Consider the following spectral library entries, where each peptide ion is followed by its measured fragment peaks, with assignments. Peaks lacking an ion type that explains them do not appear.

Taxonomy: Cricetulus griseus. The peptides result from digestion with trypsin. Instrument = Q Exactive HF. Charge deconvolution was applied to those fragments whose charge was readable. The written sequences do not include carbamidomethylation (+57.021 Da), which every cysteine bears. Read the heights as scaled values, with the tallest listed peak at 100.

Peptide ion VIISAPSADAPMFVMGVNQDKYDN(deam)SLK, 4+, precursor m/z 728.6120
(147.113; 32) <y1>
(185.165; 100) <a2>
(213.159; 79) <b2>
(260.195; 15) <y2>
(326.244; 17) <b3>
(347.228; 52) <y3>
(371.154; 65) <int(PSAD)>
(376.169; 40) <int(PMF)>
(442.192; 26) <int(PSADA)>
(462.254; 55) <y4>
(466.305; 19) <b5-H2O>
(475.238; 21) <int(PMFV)>
(484.313; 15) <b5>
(577.286; 16) <y5>
(740.344; 26) <y6>
(868.440; 14) <y7>
(983.465; 21) <y8>
(993.975; 13) <y17²⁺>
(1381.665; 58) <y12>
(1512.704; 28) <y13>
(1611.758; 25) <y14>
(1758.838; 47) <y15>
Assignment confidence: 99%